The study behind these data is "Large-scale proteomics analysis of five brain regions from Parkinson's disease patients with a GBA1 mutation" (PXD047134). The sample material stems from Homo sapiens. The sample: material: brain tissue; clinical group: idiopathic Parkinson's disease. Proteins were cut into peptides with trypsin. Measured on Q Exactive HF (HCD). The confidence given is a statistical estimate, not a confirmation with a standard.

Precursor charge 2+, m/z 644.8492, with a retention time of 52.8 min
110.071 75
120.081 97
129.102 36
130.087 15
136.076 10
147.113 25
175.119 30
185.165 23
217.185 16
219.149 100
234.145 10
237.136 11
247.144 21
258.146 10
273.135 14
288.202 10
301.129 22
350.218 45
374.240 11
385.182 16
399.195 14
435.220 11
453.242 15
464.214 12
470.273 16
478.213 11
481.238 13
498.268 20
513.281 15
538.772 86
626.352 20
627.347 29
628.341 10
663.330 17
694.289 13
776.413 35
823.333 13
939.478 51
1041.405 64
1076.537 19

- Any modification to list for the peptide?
  None.

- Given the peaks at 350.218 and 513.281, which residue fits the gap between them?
  Observed 163.063, residue mass 163.063, matched to tyrosine (Y).

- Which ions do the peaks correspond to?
  538.77,y9²⁺
110.07,imm. H
939.48,y8
350.22,b3
129.10,y1-H2O
776.41,y7
147.11,y1
185.17,a2
301.13,int. HY
1076.54,y9
663.33,y6
130.09,y1-NH3
513.28,b4
273.14,int. HY-CO
435.22,y4
237.14,int. VH
136.08,imm. Y
234.15,y2

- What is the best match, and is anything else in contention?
  IVHYLVENSSK
Certainty: 0.99
Another precursor seems to contribute: FVSMETDSDEK (2+), giving b2 247.14, y4 478.21, y6 694.29, y7 823.33, y9 1041.41